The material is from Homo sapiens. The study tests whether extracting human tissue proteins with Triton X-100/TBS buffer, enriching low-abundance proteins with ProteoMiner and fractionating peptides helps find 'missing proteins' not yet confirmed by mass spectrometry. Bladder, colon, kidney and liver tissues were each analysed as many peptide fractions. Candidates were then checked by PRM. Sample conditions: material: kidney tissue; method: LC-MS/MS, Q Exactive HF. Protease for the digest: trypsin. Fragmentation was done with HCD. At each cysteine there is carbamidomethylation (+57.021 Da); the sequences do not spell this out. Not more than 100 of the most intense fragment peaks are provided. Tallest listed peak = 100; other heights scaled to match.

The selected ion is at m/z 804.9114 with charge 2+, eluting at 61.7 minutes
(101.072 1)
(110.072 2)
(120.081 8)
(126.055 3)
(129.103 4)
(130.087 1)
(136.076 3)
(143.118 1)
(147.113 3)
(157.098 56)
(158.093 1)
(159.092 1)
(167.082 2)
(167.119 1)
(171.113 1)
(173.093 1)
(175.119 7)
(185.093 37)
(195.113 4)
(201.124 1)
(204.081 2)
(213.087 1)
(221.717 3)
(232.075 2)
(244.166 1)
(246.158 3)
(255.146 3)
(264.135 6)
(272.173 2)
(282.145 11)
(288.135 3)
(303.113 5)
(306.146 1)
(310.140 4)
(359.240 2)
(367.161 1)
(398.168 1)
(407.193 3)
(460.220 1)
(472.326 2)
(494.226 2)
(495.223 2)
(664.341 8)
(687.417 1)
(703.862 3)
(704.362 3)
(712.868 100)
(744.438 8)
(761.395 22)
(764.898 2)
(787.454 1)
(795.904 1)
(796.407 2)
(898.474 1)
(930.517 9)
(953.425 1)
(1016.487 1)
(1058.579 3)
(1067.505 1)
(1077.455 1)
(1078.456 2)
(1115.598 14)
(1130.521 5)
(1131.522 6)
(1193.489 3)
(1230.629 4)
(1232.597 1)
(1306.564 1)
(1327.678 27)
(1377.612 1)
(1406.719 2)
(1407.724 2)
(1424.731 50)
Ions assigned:
y1	175.12
y2	246.16
y3	359.24
y4	472.33
y6	687.42
y7	744.44
y8	930.52
y9	1058.58
y10	1115.60
y11	1230.63
y12	1327.68
y12++	664.34
y13	1424.73
y13++	712.87
y14++	761.40
b2	185.09
b3	282.15
b5	494.23
y1-NH3	158.09
y13-H2O	1406.72
y13-H2O++	703.86
y13-NH3++	704.36
b2-H2O	167.08
b3-H2O	264.14
a2	157.10
precursor-H2O++	795.90
int(PP-CO)	167.12
int(PP)	195.11
int(PD)	213.09
int(PPD)	310.14
int(PPDG)	367.16
int(PDGQ)	398.17
int(PPPD)	407.19
int(PPDGQ)	495.22
imm(Q)	101.07
imm(W)	159.09
precursor-H2O++ 13C	796.41
y13-H2O 13C	1407.72
Putative peptide: SPPPDGQWGSQLLAR
Posterior probability: 0.99
Lower-ranked matches: none
Modified residues: none; Calculated mass: 1607.8056 Da; Source protein: Sorting nexin-21 (SNX21, Q969T3); Taxon: Homo sapiens; Neutral mass: 1607.808 Da